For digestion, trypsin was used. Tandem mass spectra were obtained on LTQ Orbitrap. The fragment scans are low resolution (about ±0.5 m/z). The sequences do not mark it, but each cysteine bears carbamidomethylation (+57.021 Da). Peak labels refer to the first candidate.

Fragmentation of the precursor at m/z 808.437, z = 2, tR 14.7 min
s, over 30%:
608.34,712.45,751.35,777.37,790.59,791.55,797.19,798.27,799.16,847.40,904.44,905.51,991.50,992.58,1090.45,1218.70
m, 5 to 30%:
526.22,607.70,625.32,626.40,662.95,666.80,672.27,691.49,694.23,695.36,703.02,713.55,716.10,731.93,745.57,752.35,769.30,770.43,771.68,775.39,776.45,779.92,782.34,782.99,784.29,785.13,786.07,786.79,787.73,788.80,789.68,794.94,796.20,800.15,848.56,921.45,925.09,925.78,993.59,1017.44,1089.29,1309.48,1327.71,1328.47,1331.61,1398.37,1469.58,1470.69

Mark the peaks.
691.49: y7, 790.59: y8, 847.40: y9, 904.44: y10, 991.50: y11, 1090.45: y12, 1218.70: y14, 1331.61: y15, 716.10: y16^2+, 779.92: y17^2+, 526.22: b6, 625.32: b7, 712.45: b8, 769.30: b9, 1327.71: b15, 1469.58: b17, 608.34: b7-17, 695.36: b8-17, 751.35: b9-18, 799.16: precursor-18^2+, 626.40: b7 isotope, 713.55: b8 isotope, 752.35: b9-18 isotope, 770.43: b9 isotope, 791.55: y8 isotope, 848.56: y9 isotope, 905.51: y10 isotope, 992.58: y11 isotope, 1470.69: b17 isotope

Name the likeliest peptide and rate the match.
GQVLGAVSGGVDSTVAAK
Est. probability: 99%

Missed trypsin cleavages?
Zero.